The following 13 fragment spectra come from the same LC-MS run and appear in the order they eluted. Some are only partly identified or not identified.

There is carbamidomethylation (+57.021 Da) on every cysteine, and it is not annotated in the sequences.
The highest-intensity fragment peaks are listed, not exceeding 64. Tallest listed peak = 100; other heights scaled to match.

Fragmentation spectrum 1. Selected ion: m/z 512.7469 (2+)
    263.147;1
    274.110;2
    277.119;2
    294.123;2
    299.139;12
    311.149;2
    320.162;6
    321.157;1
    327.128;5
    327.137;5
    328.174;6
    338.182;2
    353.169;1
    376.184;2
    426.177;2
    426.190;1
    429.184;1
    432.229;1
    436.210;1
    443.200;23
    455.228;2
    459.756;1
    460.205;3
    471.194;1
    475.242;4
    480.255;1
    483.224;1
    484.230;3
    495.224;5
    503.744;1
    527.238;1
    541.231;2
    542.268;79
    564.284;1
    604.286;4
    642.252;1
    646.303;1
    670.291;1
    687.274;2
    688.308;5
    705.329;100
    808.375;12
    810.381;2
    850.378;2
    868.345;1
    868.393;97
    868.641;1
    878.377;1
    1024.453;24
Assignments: none made
Peptide call: unknown
Precursor neutral mass: 1023.479 Da

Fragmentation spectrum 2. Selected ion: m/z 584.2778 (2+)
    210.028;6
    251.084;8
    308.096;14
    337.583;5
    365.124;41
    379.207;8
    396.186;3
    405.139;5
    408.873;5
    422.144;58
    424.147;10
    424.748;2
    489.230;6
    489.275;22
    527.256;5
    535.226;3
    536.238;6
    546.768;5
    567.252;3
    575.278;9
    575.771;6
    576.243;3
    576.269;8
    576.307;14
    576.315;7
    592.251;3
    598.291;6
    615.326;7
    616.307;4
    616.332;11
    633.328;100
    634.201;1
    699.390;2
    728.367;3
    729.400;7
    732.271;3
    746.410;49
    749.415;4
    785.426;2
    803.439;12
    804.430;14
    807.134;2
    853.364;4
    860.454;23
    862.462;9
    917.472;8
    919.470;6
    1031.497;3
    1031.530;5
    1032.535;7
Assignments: 633.33 [y5], 746.41 [y6], 803.44 [y7], 860.45 [y8], 365.12 [b3], 422.14 [b4], 535.23 [b5], 615.33 [y5-H2O], 616.31 [y5-NH3], 785.43 [y7-H2O], 575.28 [prec-H2O++], 575.77 [prec-NH3++], 576.27 [prec-NH3++ isotope]
Peptide call: CFGGLNTDKR
ID confidence: 40%
Close rivals: another sequence or form (confidence 60%)
Precursor neutral mass: 1166.541 Da

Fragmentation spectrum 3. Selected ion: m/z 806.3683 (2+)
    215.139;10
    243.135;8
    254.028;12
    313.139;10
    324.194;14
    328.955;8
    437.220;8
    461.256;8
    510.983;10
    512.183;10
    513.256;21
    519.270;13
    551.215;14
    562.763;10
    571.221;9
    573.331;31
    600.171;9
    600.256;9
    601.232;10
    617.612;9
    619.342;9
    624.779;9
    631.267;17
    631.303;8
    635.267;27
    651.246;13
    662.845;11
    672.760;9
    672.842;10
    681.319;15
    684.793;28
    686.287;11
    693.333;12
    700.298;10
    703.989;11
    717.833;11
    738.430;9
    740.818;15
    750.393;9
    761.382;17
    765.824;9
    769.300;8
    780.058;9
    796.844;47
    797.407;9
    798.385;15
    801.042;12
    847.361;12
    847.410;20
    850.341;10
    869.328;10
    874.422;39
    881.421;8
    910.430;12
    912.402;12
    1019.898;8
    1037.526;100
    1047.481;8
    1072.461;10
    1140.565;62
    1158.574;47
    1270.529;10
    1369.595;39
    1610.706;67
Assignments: none made
Peptide call: unidentified
Precursor neutral mass: 1610.722 Da

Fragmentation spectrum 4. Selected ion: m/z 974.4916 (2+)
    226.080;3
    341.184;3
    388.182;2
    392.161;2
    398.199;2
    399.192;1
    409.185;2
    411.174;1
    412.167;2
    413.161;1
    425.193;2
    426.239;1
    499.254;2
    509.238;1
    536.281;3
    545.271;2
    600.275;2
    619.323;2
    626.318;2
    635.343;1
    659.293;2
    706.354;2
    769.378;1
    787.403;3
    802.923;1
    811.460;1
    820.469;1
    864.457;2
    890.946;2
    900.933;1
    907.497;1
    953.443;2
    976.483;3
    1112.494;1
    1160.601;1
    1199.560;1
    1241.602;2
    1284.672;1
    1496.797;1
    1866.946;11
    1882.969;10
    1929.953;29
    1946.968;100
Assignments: 536.28 [y4], 635.34 [y5], 1160.60 [y10], 659.29 [b6], 787.40 [b7], 1199.56 [b11], 600.28 [b11++], 706.35 [b13++], 900.93 [b16++], 226.08 [b2-NH3], 769.38 [b7-H2O], 1946.97 [prec]
Peptide call: QNTTVDKPEDAIVIEM[+15.9949]K with an M+1 precursor
ID confidence: 75%
Close rivals: another sequence or form (confidence 25%)
Precursor neutral mass: 1946.969 Da (M+1 peak)

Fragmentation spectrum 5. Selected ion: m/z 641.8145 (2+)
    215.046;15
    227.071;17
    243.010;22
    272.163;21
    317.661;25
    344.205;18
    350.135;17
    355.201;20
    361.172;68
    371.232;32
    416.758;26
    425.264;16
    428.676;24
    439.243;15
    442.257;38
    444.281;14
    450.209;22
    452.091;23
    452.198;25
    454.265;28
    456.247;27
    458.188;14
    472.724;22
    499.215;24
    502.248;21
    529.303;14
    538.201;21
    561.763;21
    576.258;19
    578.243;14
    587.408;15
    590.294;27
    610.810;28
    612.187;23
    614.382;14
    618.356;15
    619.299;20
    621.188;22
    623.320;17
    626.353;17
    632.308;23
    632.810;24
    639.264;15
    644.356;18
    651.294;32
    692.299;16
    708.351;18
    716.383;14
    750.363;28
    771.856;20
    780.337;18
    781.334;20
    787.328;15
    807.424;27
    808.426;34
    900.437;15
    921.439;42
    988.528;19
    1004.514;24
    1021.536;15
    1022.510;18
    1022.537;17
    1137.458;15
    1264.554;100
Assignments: 361.17 [y3], 639.26 [y5], 272.16 [b3], 371.23 [b4], 644.36 [b7], 807.42 [b8], 1021.54 [b10], 458.19 [y4-H2O], 692.30 [y6-H2O], 454.27 [b5-H2O], 626.35 [b7-H2O], 632.81 [prec-H2O++], 350.14 [int. AYD], 1022.54 [b10 isotope]
Peptide call: SALVTTAYDVEN
ID confidence: 99%
Chemical formula: C55H87N13O22 | Precursor neutral mass: 1281.614 Da | Specificity: one end was not made by the enzyme

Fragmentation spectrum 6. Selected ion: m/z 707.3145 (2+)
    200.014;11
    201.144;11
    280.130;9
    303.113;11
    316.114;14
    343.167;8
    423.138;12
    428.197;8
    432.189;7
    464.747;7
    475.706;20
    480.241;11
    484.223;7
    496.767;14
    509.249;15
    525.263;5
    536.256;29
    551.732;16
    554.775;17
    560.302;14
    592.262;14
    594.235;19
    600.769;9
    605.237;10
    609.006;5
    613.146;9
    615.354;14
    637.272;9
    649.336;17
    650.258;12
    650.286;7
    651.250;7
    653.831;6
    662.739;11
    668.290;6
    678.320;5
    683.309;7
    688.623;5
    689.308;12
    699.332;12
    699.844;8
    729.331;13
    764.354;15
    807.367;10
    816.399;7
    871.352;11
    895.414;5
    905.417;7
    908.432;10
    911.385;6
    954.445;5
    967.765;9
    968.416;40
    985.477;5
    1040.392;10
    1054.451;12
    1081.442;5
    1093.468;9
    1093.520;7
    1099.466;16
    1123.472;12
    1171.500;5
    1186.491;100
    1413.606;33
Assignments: 536.26 [y5], 649.34 [y6], 764.35 [y7], 911.39 [y8], 968.42 [y9], 1099.47 [y10], 1186.49 [y11], 650.29 [y12++], 650.26 [b6], 475.71 [y9-H2O++], 1081.44 [y10-H2O], 428.20 [b4-H2O], 1413.61 [prec], 303.11 [int. GNM], 423.14 [int. SMGM[+15.9949]]
Peptide call: NLSMGM[+15.9949]N[+0.9840]LGNMSK
ID confidence: 99%
Chemical formula: C55H96N16O21S3 | Precursor neutral mass: 1412.614 Da

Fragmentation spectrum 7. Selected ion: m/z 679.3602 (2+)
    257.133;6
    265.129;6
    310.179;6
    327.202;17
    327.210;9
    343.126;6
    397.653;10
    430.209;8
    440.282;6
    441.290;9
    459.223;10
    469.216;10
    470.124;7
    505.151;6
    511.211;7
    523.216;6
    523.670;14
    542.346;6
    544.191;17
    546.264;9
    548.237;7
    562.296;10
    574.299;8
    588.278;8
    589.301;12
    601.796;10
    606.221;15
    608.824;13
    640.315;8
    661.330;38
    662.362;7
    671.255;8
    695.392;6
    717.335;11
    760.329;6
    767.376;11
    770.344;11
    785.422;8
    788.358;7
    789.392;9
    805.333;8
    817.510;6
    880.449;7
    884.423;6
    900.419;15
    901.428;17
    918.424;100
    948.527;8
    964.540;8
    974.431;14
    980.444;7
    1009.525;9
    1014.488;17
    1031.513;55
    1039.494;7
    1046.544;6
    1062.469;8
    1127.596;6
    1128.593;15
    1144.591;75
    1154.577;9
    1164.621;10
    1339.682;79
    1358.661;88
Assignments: 574.30 [y5], 661.33 [y6], 789.39 [y7], 918.42 [y8], 1031.51 [y9], 1144.59 [y10], 327.20 [b3], 440.28 [b4], 900.42 [y8-H2O], 1014.49 [y9-NH3], 310.18 [b3-NH3], 901.43 [y8-H2O isotope]
Peptide call: NVIIEQSW[+15.9949]GAPK
ID confidence: 55%
Close rivals: NVIIEQSWGAP[+15.9949]K (confidence 15%); another sequence or form (confidence 30%)
Precursor neutral mass: 1356.706 Da

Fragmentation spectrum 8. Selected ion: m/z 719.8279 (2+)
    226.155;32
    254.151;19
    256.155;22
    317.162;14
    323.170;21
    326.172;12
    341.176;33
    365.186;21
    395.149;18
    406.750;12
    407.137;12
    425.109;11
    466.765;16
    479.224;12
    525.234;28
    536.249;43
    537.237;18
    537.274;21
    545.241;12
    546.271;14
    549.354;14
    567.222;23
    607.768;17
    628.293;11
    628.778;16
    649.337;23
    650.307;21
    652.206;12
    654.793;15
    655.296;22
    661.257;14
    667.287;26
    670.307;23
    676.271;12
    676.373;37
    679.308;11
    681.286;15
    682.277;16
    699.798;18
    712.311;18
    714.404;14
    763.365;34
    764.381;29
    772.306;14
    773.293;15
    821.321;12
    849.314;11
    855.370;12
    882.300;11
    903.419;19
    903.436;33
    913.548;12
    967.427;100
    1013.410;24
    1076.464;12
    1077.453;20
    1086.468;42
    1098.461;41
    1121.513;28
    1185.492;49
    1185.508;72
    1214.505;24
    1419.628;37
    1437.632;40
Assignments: 365.19 [y3], 479.22 [y4], 536.25 [y5], 649.34 [y6], 763.37 [y7], 967.43 [y9], 1098.46 [y10], 1185.51 [y11], 254.15 [b2], 341.18 [b3], 676.27 [b6], 903.42 [b8], 903.44 [y9-CH4SO], 323.17 [b3-H2O], 772.31 [b7-H2O], 773.29 [b7-NH3], 226.16 [a2]
Peptide call: [+26.0157]-NLSMGM[+15.9949]NLGNMSK
ID confidence: 85%
Close rivals: another sequence or form (confidence 15%)
Precursor neutral mass: 1437.641 Da

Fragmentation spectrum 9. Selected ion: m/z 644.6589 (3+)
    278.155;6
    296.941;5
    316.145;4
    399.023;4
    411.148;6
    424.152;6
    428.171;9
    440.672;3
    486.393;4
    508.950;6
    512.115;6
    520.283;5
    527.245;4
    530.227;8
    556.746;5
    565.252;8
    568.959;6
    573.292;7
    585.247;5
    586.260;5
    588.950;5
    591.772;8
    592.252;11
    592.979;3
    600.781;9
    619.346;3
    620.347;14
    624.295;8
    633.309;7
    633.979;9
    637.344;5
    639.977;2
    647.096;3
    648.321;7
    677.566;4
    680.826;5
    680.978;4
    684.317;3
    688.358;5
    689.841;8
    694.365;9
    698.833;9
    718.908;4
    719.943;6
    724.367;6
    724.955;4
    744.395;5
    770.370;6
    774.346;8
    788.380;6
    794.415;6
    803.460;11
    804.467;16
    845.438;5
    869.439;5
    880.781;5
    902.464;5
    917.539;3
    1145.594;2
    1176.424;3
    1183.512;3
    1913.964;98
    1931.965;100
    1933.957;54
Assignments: none made
Peptide call: none found
Precursor neutral mass: 1930.955 Da

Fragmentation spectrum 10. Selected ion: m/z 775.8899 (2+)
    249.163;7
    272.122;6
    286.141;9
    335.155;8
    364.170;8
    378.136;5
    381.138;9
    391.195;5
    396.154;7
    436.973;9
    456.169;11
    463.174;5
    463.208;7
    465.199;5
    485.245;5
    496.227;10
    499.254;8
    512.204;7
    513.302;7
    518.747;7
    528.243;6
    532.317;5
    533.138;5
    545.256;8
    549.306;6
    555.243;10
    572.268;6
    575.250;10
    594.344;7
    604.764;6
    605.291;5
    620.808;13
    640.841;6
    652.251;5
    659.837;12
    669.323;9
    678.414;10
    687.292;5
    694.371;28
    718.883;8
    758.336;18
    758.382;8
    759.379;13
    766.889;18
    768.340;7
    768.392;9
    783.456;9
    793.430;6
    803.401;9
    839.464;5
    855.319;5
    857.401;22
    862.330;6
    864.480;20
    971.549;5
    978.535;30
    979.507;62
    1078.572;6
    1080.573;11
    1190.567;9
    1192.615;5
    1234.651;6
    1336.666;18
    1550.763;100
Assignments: 694.37 [y6], 793.43 [y7], 864.48 [y8], 979.51 [y9], 1078.57 [y10], 1192.62 [y11], 1336.67 [y13], 272.12 [b3], 572.27 [b6], 687.29 [b7], 758.34 [b8], 857.40 [b9], 513.30 [y5-H2O], 659.84 [y13-H2O++], 456.17 [b5-NH3], 555.24 [b6-NH3], 766.89 [prec-H2O++], 1550.76 [prec], 286.14 [int. VDA]
Peptide call: N[+0.9840]VGSNVDAVYEVGVK
ID confidence: 95%
Chemical formula: C67H107N17O25 | Precursor neutral mass: 1549.765 Da

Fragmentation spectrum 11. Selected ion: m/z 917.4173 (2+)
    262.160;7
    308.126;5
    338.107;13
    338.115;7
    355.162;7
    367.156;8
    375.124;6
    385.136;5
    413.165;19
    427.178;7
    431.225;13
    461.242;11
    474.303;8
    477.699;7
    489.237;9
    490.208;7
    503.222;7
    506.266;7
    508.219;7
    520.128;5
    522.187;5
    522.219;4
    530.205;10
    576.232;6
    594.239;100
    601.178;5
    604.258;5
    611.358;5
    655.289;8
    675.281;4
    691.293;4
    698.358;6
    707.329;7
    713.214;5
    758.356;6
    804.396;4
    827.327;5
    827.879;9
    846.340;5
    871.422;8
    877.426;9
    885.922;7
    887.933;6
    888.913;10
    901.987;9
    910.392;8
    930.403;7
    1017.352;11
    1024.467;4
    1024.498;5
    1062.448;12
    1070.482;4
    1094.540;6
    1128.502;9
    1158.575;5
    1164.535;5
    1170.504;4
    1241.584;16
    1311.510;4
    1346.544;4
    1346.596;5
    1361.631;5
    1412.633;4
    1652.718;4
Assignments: 594.24 [y5], 707.33 [y6], 877.43 [y8], 489.24 [b4], 604.26 [b5], 691.29 [b6], 1070.48 [b9], 1652.72 [b15], 576.23 [y5-H2O], 461.24 [a4], 413.17 [int. PDAE]
Peptide call: LM[+15.9949]DIDSEHLGIPDAEY
ID confidence: 98%
Chemical formula: C79H120N18O30S | Precursor neutral mass: 1832.820 Da | Specificity: one end was not made by the enzyme

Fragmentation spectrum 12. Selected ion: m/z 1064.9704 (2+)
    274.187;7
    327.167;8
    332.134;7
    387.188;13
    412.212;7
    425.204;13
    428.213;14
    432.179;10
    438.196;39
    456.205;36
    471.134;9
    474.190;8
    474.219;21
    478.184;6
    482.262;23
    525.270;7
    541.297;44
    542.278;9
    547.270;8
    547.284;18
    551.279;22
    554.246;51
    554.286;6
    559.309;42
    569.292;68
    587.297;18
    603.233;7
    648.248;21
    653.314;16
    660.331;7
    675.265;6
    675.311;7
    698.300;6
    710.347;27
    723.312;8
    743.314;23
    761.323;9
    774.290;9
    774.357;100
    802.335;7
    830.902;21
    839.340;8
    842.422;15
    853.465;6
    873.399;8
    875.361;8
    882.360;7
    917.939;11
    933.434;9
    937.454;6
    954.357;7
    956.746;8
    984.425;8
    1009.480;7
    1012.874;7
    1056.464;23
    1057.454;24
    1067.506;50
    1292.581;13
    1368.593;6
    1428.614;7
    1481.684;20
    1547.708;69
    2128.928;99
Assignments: 425.20 [y3], 554.25 [y4], 653.31 [y5], 1009.48 [y8], 1368.59 [y11], 1481.68 [y12], 432.18 [b4], 648.25 [b6], 761.32 [b7], 875.36 [b8], 743.31 [b7-H2O], 1056.46 [prec-NH3++], 2128.93 [prec]
Peptide call: TSQN[+0.9840]SELNNMQDLVEDYK
ID confidence: 70%
Close rivals: TSQ[+0.9840]NSELNNMQDLVEDYK (confidence 15%)
From protein: Keratin, type II cytoskeletal 2 epidermal (KRT2, P35908) | Precursor neutral mass: 2127.926 Da

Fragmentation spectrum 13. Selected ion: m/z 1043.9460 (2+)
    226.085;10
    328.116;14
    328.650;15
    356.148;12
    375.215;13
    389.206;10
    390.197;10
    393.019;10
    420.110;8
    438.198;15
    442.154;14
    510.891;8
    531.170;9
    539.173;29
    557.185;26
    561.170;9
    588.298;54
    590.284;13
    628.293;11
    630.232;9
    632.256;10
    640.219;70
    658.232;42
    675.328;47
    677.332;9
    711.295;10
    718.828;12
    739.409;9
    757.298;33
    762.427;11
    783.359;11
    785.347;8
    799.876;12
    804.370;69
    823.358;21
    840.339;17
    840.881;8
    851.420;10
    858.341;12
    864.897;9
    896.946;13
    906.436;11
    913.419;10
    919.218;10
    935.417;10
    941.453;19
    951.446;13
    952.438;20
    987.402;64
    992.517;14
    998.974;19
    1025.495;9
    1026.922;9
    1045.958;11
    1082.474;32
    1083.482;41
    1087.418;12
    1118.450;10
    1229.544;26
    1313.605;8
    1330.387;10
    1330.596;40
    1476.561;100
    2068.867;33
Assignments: 390.20 [y3], 588.30 [y5], 675.33 [y6], 804.37 [y7], 951.45 [y8], 1082.47 [y9], 1229.54 [y10], 1330.60 [y11], 823.36 [y14++], 328.12 [b3], 442.15 [b5], 557.19 [b6], 658.23 [b7], 757.30 [b8], 858.34 [b9], 539.17 [b6-H2O], 640.22 [b7-H2O], 840.34 [b9-H2O], 987.40 [b10-H2O], 1118.45 [b11-H2O], 630.23 [a7], 1083.48 [y9 isotope]
Peptide call: [+26.0157]-ADDGGDTVTFMFESPTQDK
ID confidence: 85%
Close rivals: another sequence or form (confidence 15%)
From protein: Proliferating cellular nuclear antigen 1 (PCNA, Q9M7Q7) | Precursor neutral mass: 2085.877 Da

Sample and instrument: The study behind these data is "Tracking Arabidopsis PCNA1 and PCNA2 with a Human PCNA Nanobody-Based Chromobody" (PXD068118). Biological source: Arabidopsis thaliana. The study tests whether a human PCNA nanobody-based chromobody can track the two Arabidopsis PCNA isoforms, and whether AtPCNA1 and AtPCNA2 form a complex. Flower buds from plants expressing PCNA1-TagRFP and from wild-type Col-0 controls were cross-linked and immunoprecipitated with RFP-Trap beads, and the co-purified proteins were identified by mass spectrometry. Sample details: material: flower buds; genotype: pPCNA1-PCNA1-TagRFP expressing; treatment: pull-down with RFP-Trap; extract: formaldehyde cross-linked RFP-Trap immunoprecipitate. Protein digestion was performed with trypsin. Instrument = timsTOF Pro 2.